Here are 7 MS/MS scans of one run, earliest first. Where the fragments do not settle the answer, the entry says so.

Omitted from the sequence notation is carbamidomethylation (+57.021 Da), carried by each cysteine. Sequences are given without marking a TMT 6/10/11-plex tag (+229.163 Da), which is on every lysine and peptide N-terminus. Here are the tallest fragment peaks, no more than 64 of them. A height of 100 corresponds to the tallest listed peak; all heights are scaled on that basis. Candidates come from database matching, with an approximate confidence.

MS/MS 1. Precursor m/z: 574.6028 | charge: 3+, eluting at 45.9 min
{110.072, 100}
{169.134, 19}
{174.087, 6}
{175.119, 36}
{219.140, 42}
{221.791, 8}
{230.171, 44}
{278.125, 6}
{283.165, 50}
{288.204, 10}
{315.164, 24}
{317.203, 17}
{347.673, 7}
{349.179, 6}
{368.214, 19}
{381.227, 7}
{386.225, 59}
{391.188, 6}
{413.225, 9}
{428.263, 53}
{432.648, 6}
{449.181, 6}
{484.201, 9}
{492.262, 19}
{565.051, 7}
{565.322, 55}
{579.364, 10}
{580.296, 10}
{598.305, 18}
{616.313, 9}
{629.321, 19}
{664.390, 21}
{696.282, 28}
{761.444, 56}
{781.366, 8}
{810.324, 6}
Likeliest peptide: SS(+79.97)PDNSPVHGM(+15.99)LR - 98%
Explained peaks:
y1	175.119
y2	288.204
y4	492.262
y5	629.321
y5++	315.164
y7++	413.225
b1	317.203
b2	484.201
b4	696.282
b5	810.324
y4-CH4SO	428.263
y5-CH4SO	565.322
y5-CH4SO++	283.165
y6-CH4SO	664.390
y7-CH4SO	761.444
y7-CH4SO++	381.227
b2-H3PO4	386.225
b4-H3PO4	598.305
imm(H)	110.072
intact tag	230.171

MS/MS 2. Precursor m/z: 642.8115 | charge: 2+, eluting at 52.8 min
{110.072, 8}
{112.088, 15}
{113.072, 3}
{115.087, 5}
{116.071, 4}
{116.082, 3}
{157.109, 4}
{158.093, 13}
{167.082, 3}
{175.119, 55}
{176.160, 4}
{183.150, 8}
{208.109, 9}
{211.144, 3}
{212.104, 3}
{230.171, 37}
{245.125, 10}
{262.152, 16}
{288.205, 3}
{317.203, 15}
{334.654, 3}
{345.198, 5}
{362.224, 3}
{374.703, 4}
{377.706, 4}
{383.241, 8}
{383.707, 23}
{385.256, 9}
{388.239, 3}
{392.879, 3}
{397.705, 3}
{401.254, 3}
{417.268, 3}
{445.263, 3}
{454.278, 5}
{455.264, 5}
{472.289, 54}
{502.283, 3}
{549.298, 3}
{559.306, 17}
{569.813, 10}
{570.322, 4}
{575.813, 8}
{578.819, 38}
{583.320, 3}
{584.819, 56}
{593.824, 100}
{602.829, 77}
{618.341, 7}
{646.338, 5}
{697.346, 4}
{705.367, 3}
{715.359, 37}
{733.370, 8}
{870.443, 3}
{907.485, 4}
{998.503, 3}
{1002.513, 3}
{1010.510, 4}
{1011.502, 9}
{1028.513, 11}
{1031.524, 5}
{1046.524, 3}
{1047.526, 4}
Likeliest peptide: SQGGSS(+79.97)PLSR - 99%
Explained peaks:
y1	175.119
y2	262.152
y4	472.289
b1	317.203
b2	445.263
b3	502.283
b4	559.306
b5	646.338
y1-H2O	157.109
y1-NH3	158.093
y2-NH3	245.125
y4-H2O	454.278
y4-NH3	455.264
y9-H3PO4	870.443
b6-H3PO4	715.359
a2	417.268
a5	618.341
precursor-H3PO4++	593.824
int(PL-CO)	183.150
int(PL)	211.144
imm(R-NH3)	112.088
intact tag	230.171

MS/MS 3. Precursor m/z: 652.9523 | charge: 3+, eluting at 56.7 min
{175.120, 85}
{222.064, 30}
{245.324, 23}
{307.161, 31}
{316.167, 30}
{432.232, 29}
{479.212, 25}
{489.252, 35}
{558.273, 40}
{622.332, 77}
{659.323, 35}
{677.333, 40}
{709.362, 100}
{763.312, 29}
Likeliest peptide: SDGSTSS(+79.97)DTTSNSFVR - 45%; alternatively SDGSTSSDT(+79.97)TSNSFVR - 20%; alternatively SDGSTS(+79.97)SDTTSNSFVR - 10%; alternatively SDGS(+79.97)TSSDTTSNSFVR - 5%
Explained peaks, taking the likeliest candidate:
y1	175.120
y5	622.332
y6	709.362
y14++	763.312
b2	432.232
b3	489.252
b5	677.333
b4-H2O	558.273
b5-H2O	659.323

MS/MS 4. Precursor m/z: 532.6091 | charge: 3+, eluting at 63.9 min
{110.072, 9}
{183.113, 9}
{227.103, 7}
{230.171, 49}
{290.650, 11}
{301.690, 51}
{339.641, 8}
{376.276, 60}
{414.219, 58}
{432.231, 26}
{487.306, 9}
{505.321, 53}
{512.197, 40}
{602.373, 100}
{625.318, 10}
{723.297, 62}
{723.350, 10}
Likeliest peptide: S(+79.97)DPNLSAPEK - 95%
Explained peaks:
y1	376.276
y2	505.321
y3	602.373
y3++	301.690
b2	512.197
b4	723.297
y2-H2O	487.306
b2-H3PO4	414.219
b4-H3PO4	625.318
int(PE)	227.103
intact tag	230.171

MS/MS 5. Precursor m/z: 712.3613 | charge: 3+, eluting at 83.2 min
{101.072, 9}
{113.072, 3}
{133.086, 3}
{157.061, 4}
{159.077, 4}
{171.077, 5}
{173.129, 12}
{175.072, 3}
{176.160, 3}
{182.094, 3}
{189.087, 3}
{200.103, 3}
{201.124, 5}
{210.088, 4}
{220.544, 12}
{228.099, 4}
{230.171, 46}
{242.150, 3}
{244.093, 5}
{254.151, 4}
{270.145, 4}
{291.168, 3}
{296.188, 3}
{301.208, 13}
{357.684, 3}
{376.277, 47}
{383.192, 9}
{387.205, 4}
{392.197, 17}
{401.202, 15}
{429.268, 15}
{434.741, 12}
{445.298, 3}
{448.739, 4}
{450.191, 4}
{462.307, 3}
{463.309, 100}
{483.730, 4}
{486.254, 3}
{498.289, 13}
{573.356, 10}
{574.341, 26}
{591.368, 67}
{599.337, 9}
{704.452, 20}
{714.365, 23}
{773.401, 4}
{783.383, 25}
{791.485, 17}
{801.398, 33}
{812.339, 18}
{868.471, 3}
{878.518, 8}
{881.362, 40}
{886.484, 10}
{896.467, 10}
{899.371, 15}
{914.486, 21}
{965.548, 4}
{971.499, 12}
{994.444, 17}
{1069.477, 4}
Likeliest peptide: AQS(+79.97)TDSLGTSSSLQSK - 90%; alternatively AQST(+79.97)DSLGTSSSLQSK - 10%
Explained peaks, taking the likeliest candidate:
y1	376.277
y2	463.309
y3	591.368
y3++	296.188
y4	704.452
y5	791.485
y6	878.518
y7	965.548
b1	301.208
b2	429.268
b5	812.339
b6	899.371
b8	1069.477
y2-H2O	445.298
y3-H2O	573.356
y3-NH3	574.341
b3-H3PO4	498.289
b4-H3PO4	599.337
b5-H3PO4	714.365
b6-H3PO4	801.398
b6-H2O	881.362
b7-H3PO4	914.486
b7-H2O	994.444
b8-H3PO4	971.499
int(SS-H2O)	157.061
int(GT)	159.077
int(TS-H2O)	171.077
int(SL-CO)	173.129
int(SS)	175.072
int(TS)	189.087
int(SL)	201.124
int(LQ)	242.150
imm(Q)	101.072
intact tag	230.171

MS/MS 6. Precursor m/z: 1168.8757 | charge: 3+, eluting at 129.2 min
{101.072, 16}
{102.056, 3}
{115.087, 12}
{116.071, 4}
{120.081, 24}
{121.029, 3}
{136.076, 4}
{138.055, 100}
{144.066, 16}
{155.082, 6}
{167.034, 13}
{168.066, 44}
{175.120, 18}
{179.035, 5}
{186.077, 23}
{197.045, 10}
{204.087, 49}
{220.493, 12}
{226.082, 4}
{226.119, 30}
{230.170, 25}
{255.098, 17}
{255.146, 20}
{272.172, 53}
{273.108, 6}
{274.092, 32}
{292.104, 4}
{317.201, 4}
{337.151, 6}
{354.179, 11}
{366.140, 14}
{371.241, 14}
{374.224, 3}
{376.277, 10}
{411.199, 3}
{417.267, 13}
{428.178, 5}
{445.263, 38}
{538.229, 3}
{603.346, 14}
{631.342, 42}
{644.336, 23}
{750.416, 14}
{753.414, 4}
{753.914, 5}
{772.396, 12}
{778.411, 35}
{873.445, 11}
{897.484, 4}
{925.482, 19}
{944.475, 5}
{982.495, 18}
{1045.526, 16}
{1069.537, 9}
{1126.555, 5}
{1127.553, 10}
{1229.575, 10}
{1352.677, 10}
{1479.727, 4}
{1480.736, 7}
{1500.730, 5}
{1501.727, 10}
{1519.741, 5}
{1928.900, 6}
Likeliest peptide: SGAWFFGSGPQQPSQDGTLS(+79.97)DTATGAGSEVPR - 85%; alternatively SGAWFFGSGPQQPSQDGT(+79.97)LSDTATGAGSEVPR - 5%; alternatively SGAWFFGSGPQQPS(+79.97)QDGTLSDTATGAGSEVPR - 5%
Explained peaks, taking the likeliest candidate:
y1	175.120
y2	272.172
y3	371.241
y6	644.336
y8	772.396
y9	873.445
y10	944.475
y11	1045.526
b1	317.201
b2	374.224
b3	445.263
b4	631.342
b5	778.411
b6	925.482
b7	982.495
b8	1069.537
b9	1126.555
b12	1479.727
y2-NH3	255.146
y13-H3PO4	1229.575
y16-H3PO4	1500.730
a3	417.267
a4	603.346
a5	750.416
a6	897.484
int(GP)	155.082
int(PQ)	226.119
int(PQQ)	354.179
int(GPQQ)	411.199
int(PSQD)	428.178
imm(Q)	101.072
imm(E)	102.056
imm(F)	120.081
intact tag	230.170
b12 iso1	1480.736

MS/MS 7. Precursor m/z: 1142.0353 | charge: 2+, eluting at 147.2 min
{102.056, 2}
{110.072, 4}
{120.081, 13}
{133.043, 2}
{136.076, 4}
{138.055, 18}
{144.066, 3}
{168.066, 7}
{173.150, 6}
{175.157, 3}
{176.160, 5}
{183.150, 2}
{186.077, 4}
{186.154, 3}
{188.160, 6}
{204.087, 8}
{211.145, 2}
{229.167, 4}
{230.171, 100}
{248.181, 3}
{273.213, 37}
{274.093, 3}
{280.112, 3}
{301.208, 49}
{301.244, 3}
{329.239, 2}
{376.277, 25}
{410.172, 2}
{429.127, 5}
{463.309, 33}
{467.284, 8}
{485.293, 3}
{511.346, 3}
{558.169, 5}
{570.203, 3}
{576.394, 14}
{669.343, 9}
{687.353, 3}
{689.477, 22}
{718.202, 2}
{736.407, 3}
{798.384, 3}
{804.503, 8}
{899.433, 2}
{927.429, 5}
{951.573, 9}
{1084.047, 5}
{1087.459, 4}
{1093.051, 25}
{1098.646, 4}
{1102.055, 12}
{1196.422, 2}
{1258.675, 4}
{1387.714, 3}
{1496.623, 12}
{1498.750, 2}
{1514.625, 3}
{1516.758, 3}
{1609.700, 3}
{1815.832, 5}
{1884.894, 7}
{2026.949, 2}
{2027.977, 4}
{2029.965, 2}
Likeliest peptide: APSS(+79.97)DEECFFDLLSK - 90%; alternatively APS(+79.97)SDEECFFDLLSK - 5%
Explained peaks, taking the likeliest candidate:
y1	376.277
y2	463.309
y3	576.394
y4	689.477
y5	804.503
y6	951.573
y7	1098.646
y8	1258.675
y9	1387.714
y10	1516.758
b1	301.208
b3	485.293
y10-H2O	1498.750
y14-H3PO4	1884.894
b3-H2O	467.284
b5-H3PO4	669.343
b6-H3PO4	798.384
b7-H3PO4	927.429
b8-H3PO4	1087.459
b11-H3PO4	1496.623
b12-H3PO4	1609.700
a1	273.213
precursor-H3PO4++	1093.051
int(FFD)	410.172
int(CFFD)	570.203
imm(E)	102.056
imm(F)	120.081
imm(C(cam))	133.043
intact tag	230.171

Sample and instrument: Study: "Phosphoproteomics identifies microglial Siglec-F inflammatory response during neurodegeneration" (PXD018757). Organism of origin: Mus musculus. Phosphoproteomics of mouse models of neurodegeneration (CK-p25, 5XFAD, Tau P301S) in hippocampus and cortex, compared with wild-type or control mice. TMT-multiplexed peptides were enriched for phosphotyrosine, MAPK/CDK substrate motifs or global phosphopeptides. Urea lysis, trypsin digestion, TMT 6/10-plex labelling, pTyr IP plus IMAC, pSer/pThr motif IP, high-pH fractionation, Fe-NTA; nanoLC-MS/MS on Q Exactive Plus/HF-X Orbitrap, HCD. Conditions of this sample: method: TMT labelled, phosphopeptide enrichment, LC-MS/MS. Cleaved with trypsin. The spectra were recorded with HCD fragmentation.